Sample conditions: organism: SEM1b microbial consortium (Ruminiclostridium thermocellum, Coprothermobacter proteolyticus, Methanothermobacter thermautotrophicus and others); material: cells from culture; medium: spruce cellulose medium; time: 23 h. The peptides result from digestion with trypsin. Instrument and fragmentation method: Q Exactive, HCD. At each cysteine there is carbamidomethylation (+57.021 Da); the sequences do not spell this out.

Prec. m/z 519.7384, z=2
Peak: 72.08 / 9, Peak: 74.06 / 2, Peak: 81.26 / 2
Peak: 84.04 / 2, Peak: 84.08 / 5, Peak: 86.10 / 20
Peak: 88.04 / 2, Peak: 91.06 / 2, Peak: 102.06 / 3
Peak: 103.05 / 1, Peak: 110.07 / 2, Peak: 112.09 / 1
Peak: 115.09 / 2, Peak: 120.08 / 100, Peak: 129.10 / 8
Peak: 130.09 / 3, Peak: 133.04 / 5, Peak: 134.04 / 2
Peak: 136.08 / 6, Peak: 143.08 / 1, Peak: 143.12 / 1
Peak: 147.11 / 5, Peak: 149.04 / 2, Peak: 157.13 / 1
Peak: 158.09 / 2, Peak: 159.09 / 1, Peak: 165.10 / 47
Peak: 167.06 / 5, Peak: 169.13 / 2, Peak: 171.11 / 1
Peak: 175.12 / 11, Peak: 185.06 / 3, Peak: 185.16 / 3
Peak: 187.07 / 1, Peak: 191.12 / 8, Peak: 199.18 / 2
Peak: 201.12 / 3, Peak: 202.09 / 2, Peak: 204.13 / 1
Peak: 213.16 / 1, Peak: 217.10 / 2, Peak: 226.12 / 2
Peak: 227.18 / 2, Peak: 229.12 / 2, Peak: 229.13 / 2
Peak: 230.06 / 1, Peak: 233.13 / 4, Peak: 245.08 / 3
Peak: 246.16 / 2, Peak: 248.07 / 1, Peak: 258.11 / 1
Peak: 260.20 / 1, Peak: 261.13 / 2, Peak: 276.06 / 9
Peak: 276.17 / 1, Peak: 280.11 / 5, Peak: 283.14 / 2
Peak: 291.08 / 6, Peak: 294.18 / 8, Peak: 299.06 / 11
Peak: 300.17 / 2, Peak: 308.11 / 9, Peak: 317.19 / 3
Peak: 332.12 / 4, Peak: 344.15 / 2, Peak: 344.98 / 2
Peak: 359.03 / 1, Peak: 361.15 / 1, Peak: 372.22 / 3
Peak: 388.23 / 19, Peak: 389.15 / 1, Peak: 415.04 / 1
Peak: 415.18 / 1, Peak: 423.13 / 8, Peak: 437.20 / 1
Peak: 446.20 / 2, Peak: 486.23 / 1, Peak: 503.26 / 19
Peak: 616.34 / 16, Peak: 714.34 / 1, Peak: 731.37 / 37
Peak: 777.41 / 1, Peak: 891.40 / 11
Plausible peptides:
#1 FCDIDAAAR (confident)
PTMs: only the fixed ones; Calculated mass: 1037.4600 Da; Precursor mass error: +2.1 ppm; Share of listed intensity explained: 61%; Cleavages seen: 8 of 8; Source protein: Proline dipeptidase (pepQ, B5Y692); Residues the ladder does not order: none
Peak assignments: y(1) (175.12), y(2) (246.16), y(3) (317.19), y(4) (388.23), y(5) (503.26), y(6) (616.34), y(7) (731.37), y(8) (891.40), y(8)²⁺ (446.20), b(2) (308.11), b(3) (423.13), y(1)-NH3 (158.09), y(2)-NH3 (229.13), y(3)-NH3 (300.17), y(5)-NH3 (486.23), y(7)-NH3 (714.34), y(8)-H2O²⁺ (437.20), a(2) (280.11), int AA-CO (115.09), int AA (143.08), int DA (187.07), int DI-CO (201.12), int DI (229.12), int CD-CO (248.07), int DAA (258.11), int CD (276.06), int DID (344.15), int CDI (389.15), int DIDA (415.18), immonium L/I (86.10), immonium D (88.04), immonium R-NH3 (112.09), immonium F (120.08), immonium C(cam) (133.04)